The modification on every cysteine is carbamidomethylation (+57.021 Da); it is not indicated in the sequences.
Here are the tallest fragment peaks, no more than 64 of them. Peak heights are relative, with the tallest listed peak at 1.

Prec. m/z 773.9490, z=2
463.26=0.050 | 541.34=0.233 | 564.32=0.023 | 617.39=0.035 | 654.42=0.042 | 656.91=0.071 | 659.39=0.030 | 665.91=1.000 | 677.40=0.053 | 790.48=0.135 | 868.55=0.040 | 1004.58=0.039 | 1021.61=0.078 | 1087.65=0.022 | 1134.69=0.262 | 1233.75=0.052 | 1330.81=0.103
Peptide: SEPVIH[Oxidation]TLLPLSPK
Est. probability: 90%
Molecular formula: C71H119N17O21; Theoretical neutral mass: 1545.8766 Da; Precursor mass error: +4.4 ppm; Intensity explained: 90%; Bond coverage: 7 of 13; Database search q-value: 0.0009; Measured neutral mass: 1545.883 Da; Order not fixed by the main ion series: S1-E2, T7-L8, P10-K14
Fragment assignments:
* 665.91 = y12++
* 1134.69 = y10
* 541.34 = y5
* 1330.81 = y12
* 1021.61 = y9
* 656.91 = y12-H2O++
* 677.40 = internal-PVIH[Oxidation]TL
* 1233.75 = y11
* 654.42 = y6
* 868.55 = y8
* 1004.58 = y9-NH3
* 617.39 = y11++
* 564.32 = internal-PVIH[Oxidation]T

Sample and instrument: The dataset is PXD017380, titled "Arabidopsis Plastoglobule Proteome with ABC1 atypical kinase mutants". Taxonomy: Arabidopsis thaliana. The study asks how loss of ABC1 atypical kinases changes the protein composition of chloroplast plastoglobules and thylakoids in Arabidopsis. Wild type and null mutants abc1k1, abc1k3 and abc1k6 were grown on soil, and plastoglobule and thylakoid proteins were separated on two gels (biological replicates). Each lane was cut into gel slices and analysed by label-free LC-MS/MS. Conditions of this sample: strain: Col-0; time: 2.5 weeks growth; medium: soil, 16 hour photoperiod. The enzyme used for digestion was trypsin. Measured on Q Exactive.